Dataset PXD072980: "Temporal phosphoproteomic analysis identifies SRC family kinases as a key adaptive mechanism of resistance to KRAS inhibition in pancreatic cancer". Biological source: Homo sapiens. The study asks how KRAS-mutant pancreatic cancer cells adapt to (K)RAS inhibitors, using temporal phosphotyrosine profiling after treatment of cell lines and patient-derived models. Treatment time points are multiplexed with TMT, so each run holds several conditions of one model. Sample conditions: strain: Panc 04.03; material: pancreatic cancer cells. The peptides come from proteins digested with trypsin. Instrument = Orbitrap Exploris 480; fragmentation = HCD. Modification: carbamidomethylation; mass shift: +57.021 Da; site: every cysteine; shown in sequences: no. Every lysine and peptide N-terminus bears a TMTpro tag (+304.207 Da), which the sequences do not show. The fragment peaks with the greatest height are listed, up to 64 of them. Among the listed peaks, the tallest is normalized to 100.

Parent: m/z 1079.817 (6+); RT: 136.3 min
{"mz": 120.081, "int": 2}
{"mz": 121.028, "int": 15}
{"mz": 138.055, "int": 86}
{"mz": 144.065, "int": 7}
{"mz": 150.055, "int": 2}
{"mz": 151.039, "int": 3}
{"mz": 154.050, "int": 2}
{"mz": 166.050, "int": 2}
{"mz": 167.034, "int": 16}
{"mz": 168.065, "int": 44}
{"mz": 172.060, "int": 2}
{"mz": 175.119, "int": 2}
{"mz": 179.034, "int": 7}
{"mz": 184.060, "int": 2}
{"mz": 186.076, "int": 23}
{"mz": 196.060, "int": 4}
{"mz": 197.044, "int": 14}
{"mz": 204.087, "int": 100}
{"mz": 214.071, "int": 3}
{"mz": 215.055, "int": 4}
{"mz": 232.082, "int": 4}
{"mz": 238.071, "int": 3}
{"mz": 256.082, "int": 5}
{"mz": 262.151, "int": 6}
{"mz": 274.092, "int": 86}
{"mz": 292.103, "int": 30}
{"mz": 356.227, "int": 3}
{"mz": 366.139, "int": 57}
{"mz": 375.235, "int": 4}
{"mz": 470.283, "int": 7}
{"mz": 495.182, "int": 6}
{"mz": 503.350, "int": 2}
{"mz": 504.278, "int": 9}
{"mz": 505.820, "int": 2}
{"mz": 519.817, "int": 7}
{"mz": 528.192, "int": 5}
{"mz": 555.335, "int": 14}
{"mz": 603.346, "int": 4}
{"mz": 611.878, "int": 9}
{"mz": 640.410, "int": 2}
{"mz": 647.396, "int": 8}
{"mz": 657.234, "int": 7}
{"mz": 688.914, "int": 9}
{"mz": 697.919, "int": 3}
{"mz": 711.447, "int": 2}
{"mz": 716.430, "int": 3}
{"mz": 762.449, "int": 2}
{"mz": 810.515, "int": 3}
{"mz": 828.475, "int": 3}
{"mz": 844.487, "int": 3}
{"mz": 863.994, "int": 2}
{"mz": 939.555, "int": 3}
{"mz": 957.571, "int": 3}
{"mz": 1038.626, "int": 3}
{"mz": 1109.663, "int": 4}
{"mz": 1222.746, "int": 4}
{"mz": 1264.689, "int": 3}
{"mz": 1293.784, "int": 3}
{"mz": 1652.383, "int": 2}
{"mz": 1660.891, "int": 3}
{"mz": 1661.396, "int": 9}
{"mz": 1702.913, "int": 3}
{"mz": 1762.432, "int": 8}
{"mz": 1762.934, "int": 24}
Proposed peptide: VVHAVEVALATFNAESN[+3152.0955]GSYLQLVEISR as its M+1 isotope (strong)
Modifications: an N-glycan of composition HexNAc5Hex6NeuAc4 on N17; Elemental formula: C262[13C]7H432N46[15N]2O133; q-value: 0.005; Observed mass: 6472.858 Da (M+1 peak); Residues whose order the peaks leave open: V1-V2, F12-N13, E15-N17, G18-Y20
Peaks accounted for:
mz,ion
175.119,y1
262.151,y2
375.235,y3
504.278,y4
603.346,y5
716.430,y6
844.487,y7
957.571,y8
1264.689,y11
503.350,b2
640.410,b3
711.447,b4
356.227,b4^2
810.515,b5
939.555,b6
470.283,b6^2
1038.626,b7
519.817,b7^2
1109.663,b8
555.335,b8^2
1222.746,b9
611.878,b9^2
1293.784,b10
647.396,b10^2
697.919,b11^2
828.475,b13^2
863.994,b14^2
688.914,b11-H2O^2
762.449,b12-H2O^2
138.055,HexNAc fragment oxonium
144.065,HexNAc fragment oxonium
168.065,HexNAc-2H2O oxonium
186.076,HexNAc-H2O oxonium
204.087,HexNAc oxonium
274.092,NeuAc-H2O oxonium
292.103,NeuAc oxonium
366.139,HexHexNAc oxonium
528.192,Hex2HexNAc oxonium
657.234,HexHexNAcNeuAc oxonium
1660.891,Y0^2
1762.432,Y1^2
120.081,imm(F)
1661.396,Y0^2+i
1762.934,Y1^2+i